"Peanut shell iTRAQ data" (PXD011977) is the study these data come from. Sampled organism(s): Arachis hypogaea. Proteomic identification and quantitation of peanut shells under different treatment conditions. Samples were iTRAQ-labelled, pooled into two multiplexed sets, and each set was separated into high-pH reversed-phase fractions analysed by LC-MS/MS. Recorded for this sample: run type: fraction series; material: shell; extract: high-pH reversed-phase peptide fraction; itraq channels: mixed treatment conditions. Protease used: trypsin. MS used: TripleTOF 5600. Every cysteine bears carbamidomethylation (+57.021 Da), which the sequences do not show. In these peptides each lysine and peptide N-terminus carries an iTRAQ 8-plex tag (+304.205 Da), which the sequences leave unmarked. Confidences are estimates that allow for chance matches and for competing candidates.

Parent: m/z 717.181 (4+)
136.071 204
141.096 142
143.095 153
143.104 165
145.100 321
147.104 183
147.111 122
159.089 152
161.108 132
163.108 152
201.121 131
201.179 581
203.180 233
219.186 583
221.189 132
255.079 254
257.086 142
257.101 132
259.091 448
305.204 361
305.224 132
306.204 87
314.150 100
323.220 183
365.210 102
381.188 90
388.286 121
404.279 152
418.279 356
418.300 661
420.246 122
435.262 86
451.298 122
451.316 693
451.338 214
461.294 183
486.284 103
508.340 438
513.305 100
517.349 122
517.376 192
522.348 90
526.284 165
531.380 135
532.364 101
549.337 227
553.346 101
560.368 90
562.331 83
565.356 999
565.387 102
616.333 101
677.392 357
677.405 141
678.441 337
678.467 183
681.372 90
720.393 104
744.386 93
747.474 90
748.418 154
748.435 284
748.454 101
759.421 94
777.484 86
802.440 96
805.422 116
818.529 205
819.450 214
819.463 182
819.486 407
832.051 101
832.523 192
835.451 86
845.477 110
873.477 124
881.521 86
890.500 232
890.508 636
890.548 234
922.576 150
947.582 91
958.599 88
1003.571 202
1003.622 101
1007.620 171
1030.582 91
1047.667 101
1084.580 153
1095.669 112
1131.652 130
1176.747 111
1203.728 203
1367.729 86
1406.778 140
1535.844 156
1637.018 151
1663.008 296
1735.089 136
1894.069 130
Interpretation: IMQAAALQVKPVSLELGGK
Est. probability: 0.99
PTMs: only the fixed ones | Chemical formula: C108[13C]21H225N32[15N]3O34S | Explained intensity: 33% | Bond coverage: 14 of 18 | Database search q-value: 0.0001 | Measured neutral mass: 2864.695 Da
Peaks accounted for:
451.316  y1
508.340  y2
565.356  y3
678.441  y4
1007.620  y7
1203.728  y9
818.529  y10²⁺
1735.089  y11
418.300  b1
549.337  b2
677.392  b3
748.435  b4
819.463  b5
890.508  b6
1131.652  b8
1663.008  b10
802.440  b5-NH3
873.477  b6-NH3
526.284  internal-PVSLE